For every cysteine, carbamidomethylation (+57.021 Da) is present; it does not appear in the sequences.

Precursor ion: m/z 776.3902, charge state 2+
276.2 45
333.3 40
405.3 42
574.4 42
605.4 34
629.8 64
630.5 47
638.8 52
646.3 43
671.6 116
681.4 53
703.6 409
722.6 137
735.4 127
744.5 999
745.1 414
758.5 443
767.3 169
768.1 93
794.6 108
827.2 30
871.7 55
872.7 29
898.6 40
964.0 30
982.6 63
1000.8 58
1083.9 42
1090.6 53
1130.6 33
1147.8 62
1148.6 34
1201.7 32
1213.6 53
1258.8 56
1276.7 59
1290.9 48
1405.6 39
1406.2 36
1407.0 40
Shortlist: {"FKEM[+15.9949]ELPAKEADK": "confident, 99%"}
Chemical formula: C68H110N16O23S; Calculated mass: 1550.7650 Da; Error: +0.5 ppm; Matched intensity: 35%; Source protein: Plectin (PLEC, Q15149); Neutral mass: 1550.766 Da; Residues whose order the peaks leave open: F1-K2, P7-K9, D12-K13
Explained peaks: b2 at 276.2, y3 at 333.3, b3 at 405.3, y10 2+ at 574.4, b5 at 681.4, y7 at 758.5, prec-H2O 2+ at 767.3, b6 at 794.6, y8 at 871.7, y8 isotope at 872.7, y9-H2O at 982.6, y9 at 1000.8, b9 at 1090.6, y10-NH3 at 1130.6, y10 at 1147.8, y10 isotope at 1148.6, b10-H2O at 1201.7, y11-H2O at 1258.8, y11 at 1276.7, b11 at 1290.9

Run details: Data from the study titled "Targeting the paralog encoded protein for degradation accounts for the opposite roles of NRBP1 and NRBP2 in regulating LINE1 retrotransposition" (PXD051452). Derived from Homo sapiens. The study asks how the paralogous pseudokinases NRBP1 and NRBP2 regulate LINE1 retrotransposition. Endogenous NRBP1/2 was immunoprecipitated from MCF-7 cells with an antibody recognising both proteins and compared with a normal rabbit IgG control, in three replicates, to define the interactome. Proteins were digested with trypsin. Low-resolution MS/MS; allow 0.5 m/z on fragment masses.